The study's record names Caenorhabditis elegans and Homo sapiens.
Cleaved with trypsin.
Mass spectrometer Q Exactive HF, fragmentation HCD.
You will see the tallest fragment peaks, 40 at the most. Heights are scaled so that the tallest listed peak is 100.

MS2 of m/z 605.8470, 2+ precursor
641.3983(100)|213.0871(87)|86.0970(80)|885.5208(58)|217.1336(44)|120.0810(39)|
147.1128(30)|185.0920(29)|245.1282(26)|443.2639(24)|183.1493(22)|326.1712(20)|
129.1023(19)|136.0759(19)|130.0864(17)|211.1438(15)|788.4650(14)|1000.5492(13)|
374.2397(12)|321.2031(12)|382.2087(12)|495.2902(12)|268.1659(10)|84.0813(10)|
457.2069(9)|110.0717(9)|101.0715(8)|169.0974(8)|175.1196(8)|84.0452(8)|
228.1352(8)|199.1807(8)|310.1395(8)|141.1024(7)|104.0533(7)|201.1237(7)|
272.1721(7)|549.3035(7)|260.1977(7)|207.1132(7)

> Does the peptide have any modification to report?
No.

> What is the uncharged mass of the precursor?
1209.679 Da, calculated as (m/z − 1.00728) × 2.

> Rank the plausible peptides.
LPDPFPAVNLK [very strong]

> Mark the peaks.
- Imm-K-NH3, 84.0813
- Imm-L/I, 86.0970
- Imm-F, 120.0810
- y1-H2O, 129.1023
- y1-NH3, 130.0864
- int. PA-CO, 141.1024
- y1, 147.1128
- int. PA, 169.0974
- a2, 183.1493
- int. PD-CO, 185.0920
- b2, 211.1438
- int. PD, 213.0871
- int. PF-CO, 217.1336
- int. NL, 228.1352
- int. PF, 245.1282
- y2, 260.1977
- int. PAV, 268.1659
- int. PDP, 310.1395
- y6^2+, 321.2031
- b3, 326.1712
- y3, 374.2397
- int. PAVN, 382.2087
- y8^2+, 443.2639
- int. PDPF, 457.2069
- int. PAVNL, 495.2902
- y10^2+, 549.3035
- y6, 641.3983
- y7, 788.4650
- y8, 885.5208
- y9, 1000.5492

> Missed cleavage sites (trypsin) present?
No site was missed.

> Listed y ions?
y1, y2, y3, y6, y7, y8, y9 and y10.

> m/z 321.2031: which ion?
The peak at m/z 321.2031 is the ion y6^2+, which here means the last 6 residues (PAVNLK), charge 2+.

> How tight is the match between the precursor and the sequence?
Error in ppm: +3.0 (calculated m/z 605.8452).